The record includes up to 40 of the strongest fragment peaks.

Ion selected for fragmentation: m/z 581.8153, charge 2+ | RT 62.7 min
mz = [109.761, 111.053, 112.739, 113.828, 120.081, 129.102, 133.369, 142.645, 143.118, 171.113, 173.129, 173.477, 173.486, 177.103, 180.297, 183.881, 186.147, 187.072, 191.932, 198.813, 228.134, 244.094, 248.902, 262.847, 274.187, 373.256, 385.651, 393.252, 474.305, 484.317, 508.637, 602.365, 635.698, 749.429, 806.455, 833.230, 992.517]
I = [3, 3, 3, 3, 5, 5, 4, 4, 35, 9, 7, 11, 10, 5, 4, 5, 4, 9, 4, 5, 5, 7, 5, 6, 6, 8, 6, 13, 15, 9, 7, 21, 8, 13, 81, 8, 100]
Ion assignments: y9 992.517; y7 806.455; a2 143.118; y5 602.365; y4 474.305; y6 749.429; b2 171.113; internal-GE 187.072; y3 373.256; internal-GEG 244.094; y2 274.187; imm. F 120.081; b3 228.134
Sequence: GLGEGFQTVRV
Certainty: 0.99
Next best: nothing close
Mods: none
Matched intensity: 69%
Cleavages seen: 8 of 10
Protein match: Autophagy-related protein 13 (ATG13, O75143)
Residues: 163-173
Neutral mass: 1161.616 Da

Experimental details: The material is from Homo sapiens. Sample details: run type: fraction series; strain: SK-N-MC expressing HLA-A*02:01; material: cells; health: Ewing sarcoma; treatment: untreated; extract: HLA class I peptides (bb7.2 immunoprecipitation); fraction: 1. A protease was not used on the sample before the peptides were measured. Spectrometer: Orbitrap Fusion.